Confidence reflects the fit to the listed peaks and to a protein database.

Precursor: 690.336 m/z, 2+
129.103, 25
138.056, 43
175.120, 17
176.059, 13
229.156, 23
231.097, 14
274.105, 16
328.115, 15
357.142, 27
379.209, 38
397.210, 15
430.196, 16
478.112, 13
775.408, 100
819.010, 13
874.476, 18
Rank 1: SGETMVPLADFGR
Posterior probability: 0.90
Could also be: -
PTMs: none | Chemical formula: C59H94N16O20S | Matched intensity: 60% | Cleavage: one end was not made by the enzyme
Peak identities: 775.41 y7, 379.21 y3, 357.14 b4-H2O, 874.48 y8, 175.12 y1, 274.11 b3, 397.21 int. PLAD, 231.10 int. ET

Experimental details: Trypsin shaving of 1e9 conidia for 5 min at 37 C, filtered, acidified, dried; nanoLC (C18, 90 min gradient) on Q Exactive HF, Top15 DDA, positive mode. Recorded for this sample: material: conidial surface peptides (trypsin shaving); medium: potato dextrose agar. Enzyme used for proteolysis: trypsin. Spectra were acquired on Q Exactive HF.